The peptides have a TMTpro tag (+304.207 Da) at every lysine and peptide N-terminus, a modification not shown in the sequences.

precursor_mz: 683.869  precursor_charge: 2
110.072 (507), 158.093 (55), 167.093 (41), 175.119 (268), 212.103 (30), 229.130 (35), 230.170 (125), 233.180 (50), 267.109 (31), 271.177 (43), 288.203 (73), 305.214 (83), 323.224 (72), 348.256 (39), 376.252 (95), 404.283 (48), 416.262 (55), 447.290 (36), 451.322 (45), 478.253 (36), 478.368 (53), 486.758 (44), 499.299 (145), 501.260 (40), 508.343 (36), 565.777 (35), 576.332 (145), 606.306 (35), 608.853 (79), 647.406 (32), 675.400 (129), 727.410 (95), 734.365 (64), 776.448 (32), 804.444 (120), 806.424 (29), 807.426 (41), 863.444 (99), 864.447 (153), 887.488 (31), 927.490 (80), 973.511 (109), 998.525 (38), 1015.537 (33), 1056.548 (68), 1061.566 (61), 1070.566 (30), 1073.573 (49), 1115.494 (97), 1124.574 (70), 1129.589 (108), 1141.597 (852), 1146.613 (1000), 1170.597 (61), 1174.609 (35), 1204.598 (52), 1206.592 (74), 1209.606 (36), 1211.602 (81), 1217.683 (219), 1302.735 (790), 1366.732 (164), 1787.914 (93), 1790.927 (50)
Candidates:
- AAEVEM(+15.99)QLR [probable]
Chemical formula: C51[13C]7H100N14[15N]2O19S; Monoisotopic mass: 1365.7247 Da; Backbone bonds with an ion: 8 of 8; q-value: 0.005; Source protein: EH domain-binding protein 1-like protein 1 (EHBP1L1, Q8N3D4); Position in protein: 1381-1389; Residues whose order the peaks leave open: none
Matched peaks: 158.093 y1-17; 175.119 y1; 271.177 y2-17; 288.203 y2; 305.214 whole tag; 348.256 a1; 376.252 b1; 416.262 y3; 447.290 b2; 499.299 y4-64; 576.332 b3; 647.406 a4; 675.400 b4; 727.410 y6-64; 776.448 a5; 804.444 b5; 927.490 y8-64; 1015.537 b7-64; 1174.609 b8-18; 1366.732 parent

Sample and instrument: Source organism: Homo sapiens. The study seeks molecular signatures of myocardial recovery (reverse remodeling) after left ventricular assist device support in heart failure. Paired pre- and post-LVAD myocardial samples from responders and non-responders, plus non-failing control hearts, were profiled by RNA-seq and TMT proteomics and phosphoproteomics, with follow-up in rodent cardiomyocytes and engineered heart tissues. The digest was prepared with trypsin. MS instrument: Q Exactive HF-X. Peaks come from MaxQuant's processed lists, in which most multiply charged fragments are given as 1+.